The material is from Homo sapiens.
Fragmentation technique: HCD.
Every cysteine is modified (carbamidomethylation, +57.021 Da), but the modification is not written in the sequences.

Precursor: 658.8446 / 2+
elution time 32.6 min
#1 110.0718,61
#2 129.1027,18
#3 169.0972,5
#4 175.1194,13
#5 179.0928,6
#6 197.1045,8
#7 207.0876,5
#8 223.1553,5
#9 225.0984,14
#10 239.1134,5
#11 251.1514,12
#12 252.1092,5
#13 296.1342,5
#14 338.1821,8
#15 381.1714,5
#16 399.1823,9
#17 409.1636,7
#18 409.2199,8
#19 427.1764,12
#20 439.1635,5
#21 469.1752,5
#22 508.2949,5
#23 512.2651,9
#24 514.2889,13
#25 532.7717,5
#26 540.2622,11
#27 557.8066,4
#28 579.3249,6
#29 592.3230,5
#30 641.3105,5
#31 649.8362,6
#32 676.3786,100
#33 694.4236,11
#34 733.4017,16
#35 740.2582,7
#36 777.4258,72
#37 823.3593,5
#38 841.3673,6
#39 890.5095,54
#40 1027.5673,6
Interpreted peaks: 110.0718 -> immonium H, 169.0972 -> PA internal, 175.1194 -> y1, 197.1045 -> SH-CO internal, 207.0876 -> SH-H2O internal, 223.1553 -> HL-CO internal, 225.0984 -> SH internal, 251.1514 -> HL internal, 296.1342 -> ASH internal, 338.1821 -> SHL internal, 399.1823 -> a4, 409.1636 -> b4-H2O, 409.2199 -> y3, 427.1764 -> b4, 512.2651 -> a5, 514.2889 -> y9++, 540.2622 -> b5, 557.8066 -> y10++, 579.3249 -> y5, 641.3105 -> b6, 649.8362 -> precursor-H2O++, 676.3786 -> y6, 777.4258 -> y7, 890.5095 -> y8, 1027.5673 -> y9
Proposed sequence: MASHLTPAVYAR
Chance of being right: 99%
Modifications: none; Molecular formula: C58H93N17O16S; Theoretical neutral mass: 1315.6707 Da; Precursor mass error: +3.0 ppm; Backbone bonds with an ion: 8 of 11; Source protein: Creatine kinase U-type, mitochondrial (CKMT1A, P12532); Stretches of unproven order: M1-A2, A8-V9, Y10-A11